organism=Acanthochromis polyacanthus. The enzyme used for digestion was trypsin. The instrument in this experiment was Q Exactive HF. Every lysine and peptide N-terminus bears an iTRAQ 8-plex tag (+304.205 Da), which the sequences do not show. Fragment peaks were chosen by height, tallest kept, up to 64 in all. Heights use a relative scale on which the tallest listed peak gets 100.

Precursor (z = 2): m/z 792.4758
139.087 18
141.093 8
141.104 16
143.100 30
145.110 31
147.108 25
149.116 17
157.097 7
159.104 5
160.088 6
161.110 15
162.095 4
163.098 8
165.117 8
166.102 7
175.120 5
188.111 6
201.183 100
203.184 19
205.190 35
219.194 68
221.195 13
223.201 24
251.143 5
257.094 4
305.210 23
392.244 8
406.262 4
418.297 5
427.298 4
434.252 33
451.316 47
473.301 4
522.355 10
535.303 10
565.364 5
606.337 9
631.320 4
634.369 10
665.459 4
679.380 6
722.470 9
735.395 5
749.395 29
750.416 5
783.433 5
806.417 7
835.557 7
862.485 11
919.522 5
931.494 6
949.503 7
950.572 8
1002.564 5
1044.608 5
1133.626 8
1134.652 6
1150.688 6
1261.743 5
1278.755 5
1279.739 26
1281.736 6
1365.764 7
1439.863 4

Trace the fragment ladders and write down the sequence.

Neutral precursor mass: 1582.937 Da, from m/z 792.4758 at charge 2+.

y series, read from the C-terminus, starting from water plus a proton (19.018):
y1 451.316: +432.298 = K(+304.21)
y2 522.355: +71.039 = A
y4 722.470: +200.115 = a mass that would fit L/I + S, or T + V
y5 835.557: +113.087 = L/I
y6 950.572: +115.015 = D
y8 1150.688: +200.116 = a mass that would fit L/I + S, or T + V
What is left from the last y ion to MH+: 433.26 = E with the terminal +304.21

Take a proton (1.007) as the start and read the b series from the N-terminus:
b1 434.252: +433.245 = E with the terminal +304.21
b2 535.303: +101.051 = T
b3 634.369: +99.066 = V
b4 749.395: +115.026 = D
b5 862.485: +113.090 = L/I
b6 949.503: +87.018 = S
b8 1133.626: +184.123 = a mass that would fit A + L/I
Last b -> MH+ - H2O (whole peptide): 432.31 = K(+304.21)

Across the two ladders, b 949.503 to the complement of y 522.355: 113.09 = L/I

The peptide comes out as ETVDISLAK, calculated mass 1582.939 Da. Telling L from I takes more than these masses.

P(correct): 99%
Matched peaks: 451.316 is y1 +K; 522.355 is y2 +A; 722.470 is y4 +SL; 835.557 is y5 +I; 950.572 is y6 +D; 1150.688 is y8 +TV; 434.252 is b1 +E; 535.303 is b2 +T; 634.369 is b3 +V; 749.395 is b4 +D; 862.485 is b5 +I; 949.503 is b6 +S; 1133.626 is b8 +LA; 931.494 is b6-H2O; 1044.608 is b7-H2O; 406.262 is a1; 305.210 is tag ion